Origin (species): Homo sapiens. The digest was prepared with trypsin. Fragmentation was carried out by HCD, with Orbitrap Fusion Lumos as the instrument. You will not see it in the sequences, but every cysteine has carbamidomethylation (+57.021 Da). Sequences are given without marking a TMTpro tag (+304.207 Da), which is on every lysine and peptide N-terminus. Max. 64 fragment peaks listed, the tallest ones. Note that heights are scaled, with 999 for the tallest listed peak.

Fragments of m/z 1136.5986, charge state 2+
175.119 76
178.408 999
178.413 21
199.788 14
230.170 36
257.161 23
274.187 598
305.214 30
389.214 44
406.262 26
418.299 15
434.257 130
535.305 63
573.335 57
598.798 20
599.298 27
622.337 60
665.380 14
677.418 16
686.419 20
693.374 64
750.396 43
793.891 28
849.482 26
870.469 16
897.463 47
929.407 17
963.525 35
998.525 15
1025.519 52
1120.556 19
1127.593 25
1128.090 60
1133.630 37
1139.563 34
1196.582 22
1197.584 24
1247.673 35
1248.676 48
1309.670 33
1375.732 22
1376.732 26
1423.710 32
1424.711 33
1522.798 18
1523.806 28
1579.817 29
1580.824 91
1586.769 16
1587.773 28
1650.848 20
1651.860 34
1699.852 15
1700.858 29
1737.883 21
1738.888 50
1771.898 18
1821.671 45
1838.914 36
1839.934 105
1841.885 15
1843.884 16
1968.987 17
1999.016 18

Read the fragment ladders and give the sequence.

Precursor (2+) at m/z 1136.5986: neutral mass 2271.183 Da.

y ladder as read from the C-terminus, with water plus a proton (19.018) as the base:
y1 175.119: +156.101 = R
y2 274.187: +99.068 = V
y3 389.214: +115.027 = D
y5 573.335: +184.121 = possibly A + L/I (order not shown)
y6 686.419: +113.084 = L/I
y7 849.482: +163.063 = Y
y8 963.525: +114.043 = N
y10 1133.630: +170.105 = possibly A + V, or G + L/I (order not shown)
y11 1247.673: +114.043 = N
y12 1375.732: +128.059 = Q
y13 1522.798: +147.066 = F
y14 1579.817: +57.019 = G
y15 1650.848: +71.031 = A
y16 1737.883: +87.035 = S
Intact peptide (MH+) less the final y ion: 534.31 = possibly E + T, or M + V, after taking off the terminal +304.21 (order not shown)

b series from the N-terminal end, starting value H+ (1.007):
b1 434.257: +433.250 = E with the terminal +304.21
b2 535.305: +101.048 = T
b3 622.337: +87.032 = S
b4 693.374: +71.037 = A
b5 750.396: +57.022 = G
b6 897.463: +147.067 = F
b7 1025.519: +128.056 = Q
b8 1139.563: +114.044 = N
b9 1196.582: +57.019 = G
b10 1309.670: +113.088 = L/I
b11 1423.710: +114.040 = N
b12 1586.769: +163.059 = Y
b13 1699.852: +113.083 = L/I
b 1999.016: +299.164 = possibly L/I + W (order not shown)
From the final b ion to the whole peptide (MH+ minus water): 255.16 = possibly R + V (order not shown)

These singly charged ions give only part of the sequence: ETSAGFQNGLNYL[gap 184.121]DVR. I and L are not distinguished.

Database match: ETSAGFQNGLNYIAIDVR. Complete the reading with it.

The gap of 184.121 is AI, calculated 184.121.
Whole peptide: calculated 2271.182 Da, measured 2271.183.

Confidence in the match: confident
Fragment annotation: y1 175.119; y2-NH3 257.161; y2 274.187; tag ion 305.214; y3 389.214; a1 406.262; b1 434.257; b2 535.305; y5 573.335; b3 622.337; a4 665.380; y6 686.419; b4 693.374; b5 750.396; y7 849.482; b6 897.463; y8 963.525; b7 1025.519; precursor-H2O^2 1127.593; precursor-NH3^2 1128.090; y10 1133.630; b8 1139.563; b9 1196.582; b9+i 1197.584; y11 1247.673; y11+i 1248.676; b10 1309.670; y12 1375.732; y12+i 1376.732; b11 1423.710; b11+i 1424.711; y13 1522.798; y13+i 1523.806; y14 1579.817; b12 1586.769; b12+i 1587.773; y15 1650.848; y15+i 1651.860; b13 1699.852; b13+i 1700.858; y16 1737.883; b16 1999.016